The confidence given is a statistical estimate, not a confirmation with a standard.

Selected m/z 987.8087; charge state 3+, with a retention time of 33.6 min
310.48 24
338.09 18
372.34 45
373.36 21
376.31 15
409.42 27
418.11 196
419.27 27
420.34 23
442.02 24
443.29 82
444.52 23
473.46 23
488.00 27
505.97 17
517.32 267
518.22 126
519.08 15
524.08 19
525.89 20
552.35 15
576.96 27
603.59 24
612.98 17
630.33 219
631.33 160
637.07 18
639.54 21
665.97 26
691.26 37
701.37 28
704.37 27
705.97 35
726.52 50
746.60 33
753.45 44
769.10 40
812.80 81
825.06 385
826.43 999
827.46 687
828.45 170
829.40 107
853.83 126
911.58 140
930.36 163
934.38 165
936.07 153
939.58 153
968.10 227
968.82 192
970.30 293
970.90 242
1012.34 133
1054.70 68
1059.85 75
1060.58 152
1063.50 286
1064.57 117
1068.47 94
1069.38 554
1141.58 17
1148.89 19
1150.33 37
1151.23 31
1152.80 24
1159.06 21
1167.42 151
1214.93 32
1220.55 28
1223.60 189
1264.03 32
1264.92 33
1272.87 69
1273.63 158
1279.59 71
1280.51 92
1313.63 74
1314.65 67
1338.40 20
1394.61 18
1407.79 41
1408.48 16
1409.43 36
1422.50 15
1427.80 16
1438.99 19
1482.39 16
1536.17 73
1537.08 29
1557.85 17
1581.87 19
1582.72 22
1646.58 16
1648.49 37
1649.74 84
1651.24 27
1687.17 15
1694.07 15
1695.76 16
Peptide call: (+229.16)-AAASM(+15.99)GDTLSEQQLGDSDIPVIVY(+79.97)R
Probability correct: 0.99
Elemental formula: C120[13C]4H203N31[15N]O47PS
Mass error: +0.0 ppm
Protein: Arf-GAP with Rho-GAP domain, ANK repeat and PH domain-containing protein 1 (ARAP1, Q96P48)
Species: Homo sapiens
Assigned peaks: {"b2": 372.34, "y2": 418.11, "y2 iso1": 419.27, "b3": 443.29, "y3": 517.32, "y4": 630.33, "b12++": 704.37, "b14++": 825.06, "y6": 826.43, "y6 iso1": 827.46, "b15++": 853.83, "y7": 939.58, "b18++": 1012.34, "y8": 1054.70, "b9": 1063.50, "b9 iso1": 1064.57, "b19++": 1068.47, "b22++": 1223.60, "b23++": 1272.87, "b11": 1279.59, "y11": 1313.63, "y11 iso1": 1314.65, "b12": 1407.79}

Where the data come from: Sample from Homo sapiens. Sample conditions: strain: ALL-5 primary acute lymphoblastic leukemia cells; material: cells (G1 phase, elutriated); health: acute lymphoblastic leukemia; medium: Iscove's Modified Dulbecco's Medium with supplements; extract: phosphopeptide enriched (TiO2 and Fe-NTA). The peptides result from digestion with trypsin. These spectra were measured on Orbitrap Fusion Lumos. MS2 resolution: low (0.5 m/z tolerance).